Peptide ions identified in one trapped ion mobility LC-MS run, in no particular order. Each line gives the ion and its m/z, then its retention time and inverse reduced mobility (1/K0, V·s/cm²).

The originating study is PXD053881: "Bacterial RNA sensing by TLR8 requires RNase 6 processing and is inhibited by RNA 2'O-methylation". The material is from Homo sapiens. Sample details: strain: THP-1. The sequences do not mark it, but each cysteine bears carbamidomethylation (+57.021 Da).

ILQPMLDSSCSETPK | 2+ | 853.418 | 45.8 min | 1.090
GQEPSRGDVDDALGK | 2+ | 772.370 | 17.7 min | 1.003
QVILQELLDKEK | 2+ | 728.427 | 65.7 min | 1.049
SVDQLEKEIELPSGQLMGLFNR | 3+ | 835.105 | 87.8 min | 0.934
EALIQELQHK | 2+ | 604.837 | 35.2 min | 0.908
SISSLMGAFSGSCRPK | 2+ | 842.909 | 61.4 min | 1.154
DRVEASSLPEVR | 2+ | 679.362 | 27.4 min | 0.954
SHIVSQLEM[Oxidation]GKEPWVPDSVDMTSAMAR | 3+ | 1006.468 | 87.2 min | 1.064
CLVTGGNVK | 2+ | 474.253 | 12.5 min | 0.804
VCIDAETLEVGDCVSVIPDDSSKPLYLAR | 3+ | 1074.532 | 81.4 min | 1.087
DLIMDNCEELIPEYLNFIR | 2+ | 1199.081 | 92.8 min | 1.255
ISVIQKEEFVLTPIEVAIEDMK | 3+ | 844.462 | 91.4 min | 0.973
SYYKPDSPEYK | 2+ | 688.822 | 15.1 min | 0.979
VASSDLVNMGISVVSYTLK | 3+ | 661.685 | 90.7 min | 0.925
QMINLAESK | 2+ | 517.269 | 28.3 min | 0.859
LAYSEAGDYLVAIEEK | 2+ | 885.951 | 75.5 min | 1.075
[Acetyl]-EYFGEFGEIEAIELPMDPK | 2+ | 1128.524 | 93.3 min | 1.232
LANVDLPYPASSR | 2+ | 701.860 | 54.3 min | 0.989